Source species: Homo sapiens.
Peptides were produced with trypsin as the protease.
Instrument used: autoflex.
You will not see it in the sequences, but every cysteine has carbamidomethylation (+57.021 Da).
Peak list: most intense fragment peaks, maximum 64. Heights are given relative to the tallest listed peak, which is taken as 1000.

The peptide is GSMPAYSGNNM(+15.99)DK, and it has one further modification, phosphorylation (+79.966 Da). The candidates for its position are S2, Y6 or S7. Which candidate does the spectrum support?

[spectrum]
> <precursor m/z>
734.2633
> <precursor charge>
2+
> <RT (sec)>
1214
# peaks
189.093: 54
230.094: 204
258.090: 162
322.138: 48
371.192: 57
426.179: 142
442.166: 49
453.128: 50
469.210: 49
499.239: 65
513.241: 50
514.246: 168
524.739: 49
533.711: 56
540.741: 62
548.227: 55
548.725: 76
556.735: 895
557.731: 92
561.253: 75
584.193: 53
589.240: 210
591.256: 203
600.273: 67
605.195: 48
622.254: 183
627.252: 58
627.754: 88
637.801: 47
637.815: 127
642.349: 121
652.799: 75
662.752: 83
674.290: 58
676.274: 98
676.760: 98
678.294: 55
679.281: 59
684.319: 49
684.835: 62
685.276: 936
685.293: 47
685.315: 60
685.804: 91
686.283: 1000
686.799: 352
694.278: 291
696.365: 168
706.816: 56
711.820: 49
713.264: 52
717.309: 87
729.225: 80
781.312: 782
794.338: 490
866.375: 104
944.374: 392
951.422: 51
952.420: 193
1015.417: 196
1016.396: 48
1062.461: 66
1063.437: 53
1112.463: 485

The modification is located at S2, i.e. GS(+79.97)MPAYSGNNM(+15.99)DK. S2 fits y10(2+) at 556.735, y8 at 944.374 and y10 at 1112.463; the alternative, Y6, fails to. Checked against y10(2+) at 556.735, y7 at 781.312 and y10 at 1112.463: S2 fits, no fit for S7.

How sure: 0.99
Explained peaks:
b3-H3PO4	258.090
internal AYS	322.138
b5-H3PO4	426.179
y10-CH4SO(2+)	524.739
y10-NH3(2+)	548.227
y10(2+)	556.735
b6-H3PO4	589.240
y11(2+)	622.254
b7-H3PO4	676.274
prec-H3PO4(2+)	685.276
y6	694.278
y7-CH4SO	717.309
y7	781.312
y8	944.374
y9	1015.417
y10	1112.463